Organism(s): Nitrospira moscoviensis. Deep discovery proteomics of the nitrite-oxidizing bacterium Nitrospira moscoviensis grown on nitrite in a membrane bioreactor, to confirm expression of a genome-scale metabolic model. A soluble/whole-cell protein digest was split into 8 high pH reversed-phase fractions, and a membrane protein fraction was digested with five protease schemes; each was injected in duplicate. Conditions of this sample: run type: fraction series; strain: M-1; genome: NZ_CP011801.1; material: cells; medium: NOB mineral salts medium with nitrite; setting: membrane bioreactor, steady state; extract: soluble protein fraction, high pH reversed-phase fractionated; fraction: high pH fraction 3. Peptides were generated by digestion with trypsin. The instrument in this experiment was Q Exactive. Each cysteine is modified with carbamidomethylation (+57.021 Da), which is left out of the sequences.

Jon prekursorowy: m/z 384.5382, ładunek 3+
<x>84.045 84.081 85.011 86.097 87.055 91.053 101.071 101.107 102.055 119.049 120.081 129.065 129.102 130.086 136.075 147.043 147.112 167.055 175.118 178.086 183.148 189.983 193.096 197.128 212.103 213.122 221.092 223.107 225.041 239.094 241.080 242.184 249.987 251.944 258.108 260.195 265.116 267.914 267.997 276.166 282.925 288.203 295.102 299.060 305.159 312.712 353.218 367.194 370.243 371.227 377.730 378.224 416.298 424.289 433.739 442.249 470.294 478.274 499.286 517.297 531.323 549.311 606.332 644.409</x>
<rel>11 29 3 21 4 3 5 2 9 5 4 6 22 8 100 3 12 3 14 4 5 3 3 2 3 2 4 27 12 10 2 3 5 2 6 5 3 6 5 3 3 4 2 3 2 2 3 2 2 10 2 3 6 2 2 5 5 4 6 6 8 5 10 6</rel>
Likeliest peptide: SYEQIDKLR 0.99
Precursor error: -4.7 ppm
Backbone bonds with an ion: 5 of 8
Protein match: Nif-specific regulatory protein NifA (nifA, A0A0K2GIZ6)
Neutral mass: 1150.593 Da
Residues whose order the peaks leave open: S1-Q4
Annotated peaks:
136.075 → imm(Y)
84.081 → imm(K-NH3)
223.107 → a2
86.097 → imm(L/I)
175.118 → y1
84.045 → imm(E-H2O)
102.055 → imm(E)
531.323 → y4
258.108 → internal EQ
416.298 → y3
644.409 → y5
470.294 → internal IDKL
101.071 → imm(Q)
442.249 → y7-H2O 2+
288.203 → y2
242.184 → internal KL
378.224 → y6-NH3 2+
377.730 → y6-H2O 2+
101.107 → imm(K)